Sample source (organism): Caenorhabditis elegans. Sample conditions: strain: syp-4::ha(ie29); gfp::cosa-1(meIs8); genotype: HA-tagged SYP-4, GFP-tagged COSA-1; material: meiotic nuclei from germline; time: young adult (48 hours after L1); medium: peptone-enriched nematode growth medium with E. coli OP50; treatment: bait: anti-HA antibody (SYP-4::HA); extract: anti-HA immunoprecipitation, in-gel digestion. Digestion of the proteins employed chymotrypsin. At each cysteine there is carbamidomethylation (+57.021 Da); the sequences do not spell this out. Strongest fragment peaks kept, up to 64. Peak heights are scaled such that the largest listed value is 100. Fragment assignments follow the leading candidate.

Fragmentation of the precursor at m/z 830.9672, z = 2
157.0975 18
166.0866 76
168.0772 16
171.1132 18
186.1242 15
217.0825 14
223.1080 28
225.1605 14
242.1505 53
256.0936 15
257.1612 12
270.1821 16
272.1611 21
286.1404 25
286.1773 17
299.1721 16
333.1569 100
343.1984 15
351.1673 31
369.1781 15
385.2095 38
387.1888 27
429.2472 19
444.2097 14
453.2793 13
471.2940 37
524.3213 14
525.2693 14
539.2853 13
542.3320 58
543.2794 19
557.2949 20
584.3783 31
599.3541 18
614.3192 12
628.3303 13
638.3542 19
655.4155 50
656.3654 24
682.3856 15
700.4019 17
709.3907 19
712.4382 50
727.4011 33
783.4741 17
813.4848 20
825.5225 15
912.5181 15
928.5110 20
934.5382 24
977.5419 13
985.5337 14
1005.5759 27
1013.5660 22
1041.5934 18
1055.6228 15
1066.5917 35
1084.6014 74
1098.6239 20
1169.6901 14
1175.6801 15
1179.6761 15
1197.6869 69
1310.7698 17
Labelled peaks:
  157.0975 b2
  166.0866 y1
  171.1132 internal-GL
  186.1242 internal-GK
  217.0825 internal-DT
  223.1080 y2
  242.1505 internal-IQ
  257.1612 internal-AGK
  270.1821 b3
  272.1611 internal-TGL
  286.1404 internal-GLD
  286.1773 internal-TAI
  299.1721 internal-IQG
  333.1569 y3-H2O
  343.1984 internal-TGLA
  351.1673 y3
  385.2095 b4
  387.1888 internal-GLDT
  525.2693 b6-H2O
  543.2794 b6
  638.3542 b7-H2O
  656.3654 b7
  709.3907 b8-H2O
  727.4011 b8
  912.5181 b10
  934.5382 y9
  1005.5759 y10
  1013.5660 b11
  1066.5917 b12-H2O
  1084.6014 b12
  1169.6901 a13
  1175.6801 y12
  1179.6761 b13-H2O
  1197.6869 b13
  1310.7698 b14
Potential peptides:
* VGLDTGLAGKTAIIQGF (99%)
Molecular formula: C75H125N19O23
Calculated mass: 1659.9196 Da
Precursor mass error: +0.2 ppm
Matched intensity: 62%
Cleavages seen: 14 of 16
Species: Caenorhabditis elegans
Precursor neutral mass: 1659.920 Da
Order taken from the database: V1-G2, G9-K10